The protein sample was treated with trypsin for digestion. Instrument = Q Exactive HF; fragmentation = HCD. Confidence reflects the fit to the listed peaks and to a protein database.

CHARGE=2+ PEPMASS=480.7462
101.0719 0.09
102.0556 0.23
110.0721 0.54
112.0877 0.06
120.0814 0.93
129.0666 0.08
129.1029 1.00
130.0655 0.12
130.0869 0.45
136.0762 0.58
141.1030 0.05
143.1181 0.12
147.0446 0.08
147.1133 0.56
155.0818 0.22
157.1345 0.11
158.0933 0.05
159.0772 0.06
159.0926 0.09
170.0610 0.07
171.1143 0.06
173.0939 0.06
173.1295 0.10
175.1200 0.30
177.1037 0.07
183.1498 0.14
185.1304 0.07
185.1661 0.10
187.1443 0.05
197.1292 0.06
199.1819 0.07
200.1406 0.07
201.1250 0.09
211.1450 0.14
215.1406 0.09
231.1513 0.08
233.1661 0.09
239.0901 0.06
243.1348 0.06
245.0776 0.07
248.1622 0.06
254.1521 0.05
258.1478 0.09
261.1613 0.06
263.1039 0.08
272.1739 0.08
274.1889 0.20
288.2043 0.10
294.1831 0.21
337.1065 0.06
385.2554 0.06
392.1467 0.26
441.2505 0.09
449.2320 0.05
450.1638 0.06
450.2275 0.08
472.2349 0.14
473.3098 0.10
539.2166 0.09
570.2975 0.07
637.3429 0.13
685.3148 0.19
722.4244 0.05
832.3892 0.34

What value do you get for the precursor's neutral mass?
In daltons, 959.478, from (m/z − 1.00728) × 2.

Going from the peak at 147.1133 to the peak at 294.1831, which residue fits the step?
The spacing of 147.0698 matches phenylalanine (F), whose residue mass is 147.0684.

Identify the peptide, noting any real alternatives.
KFDEFFK
Reliability: 0.99
Other candidates: none close

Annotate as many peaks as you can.
mz,ion
129.1029,y(1)-H2O
120.0814,immonium F
147.1133,y(1)
130.0869,y(1)-NH3
832.3892,y(6)
392.1467,internal FDE
102.0556,immonium E
294.1831,y(2)
685.3148,y(5)
472.2349,parent-NH3^2+
441.2505,y(3)
539.2166,internal FDEF
570.2975,y(4)

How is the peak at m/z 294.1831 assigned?
m/z 294.1831: y(2), the last 2 residues (FK), charge 1+.

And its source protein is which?
Glypican-4 (GPC4, O75487), residues 104 to 110.